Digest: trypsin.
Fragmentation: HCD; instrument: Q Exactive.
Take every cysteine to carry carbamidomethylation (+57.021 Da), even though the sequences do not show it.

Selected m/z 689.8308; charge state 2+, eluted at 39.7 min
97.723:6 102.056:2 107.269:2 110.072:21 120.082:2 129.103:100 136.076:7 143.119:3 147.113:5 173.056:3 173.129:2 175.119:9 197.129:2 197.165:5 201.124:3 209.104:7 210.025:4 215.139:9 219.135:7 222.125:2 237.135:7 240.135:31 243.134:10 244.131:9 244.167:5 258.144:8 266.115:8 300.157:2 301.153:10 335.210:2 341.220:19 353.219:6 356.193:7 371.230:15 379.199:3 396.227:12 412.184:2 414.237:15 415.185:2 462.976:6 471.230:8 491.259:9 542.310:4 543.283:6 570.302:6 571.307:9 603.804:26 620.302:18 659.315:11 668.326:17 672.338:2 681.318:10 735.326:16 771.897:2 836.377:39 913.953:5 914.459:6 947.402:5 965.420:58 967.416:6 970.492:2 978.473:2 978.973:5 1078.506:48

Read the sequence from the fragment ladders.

Neutral mass 1377.647 Da (precursor m/z 689.8308, 2+).

y series | from C-terminus | start H2O + H+ (19.018):
y1 175.119: +156.101 = R
y ion 491.259: +316.140 = a gap (could be C(+57.02) + R, in either order)
y ion 620.302: +129.043 = E
y ion 735.326: +115.024 = D
y ion 836.377: +101.051 = T
y ion 965.420: +129.043 = E
y ion 1078.506: +113.086 = L/I
Step from the last y ion to MH+: 300.15 = residues not identified by this step

b ladder as read from the N-terminus, with a proton (1.007) as the base:
b ion 173.056: +172.049 = a gap (could be D + G, in either order)
b ion 301.153: +128.097 = K
b ion 414.237: +113.084 = L/I
b ion 543.283: +129.046 = E

Putting the steps together: <gap 172.049>KLETDE<gap 316.140>R. This is not a full sequence. Any L could be I.

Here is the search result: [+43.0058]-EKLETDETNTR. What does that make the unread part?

[+43.0058]-E weighs 172.048, for the gap of 172.049.
TNT weighs 316.138, for the gap of 316.140.
Peptide mass: 1377.637 Da (calculated).

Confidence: fairly high
Matched peaks: [(965.420, "y_8"), (1078.506, "y_9"), (836.377, "y_7"), (603.804, "y_10²⁺"), (620.302, "y_5"), (735.326, "y_6"), (371.230, "internal KLE"), (414.237, "b_3"), (396.227, "b_3-H2O"), (681.318, "precursor-NH3²⁺"), (301.153, "b_2"), (243.134, "internal LE"), (491.259, "y_4"), (175.119, "y_1"), (215.139, "internal LE-CO"), (353.219, "internal KLE-H2O"), (543.283, "b_4"), (947.402, "y_8-H2O"), (173.056, "b_1"), (102.056, "imm E")]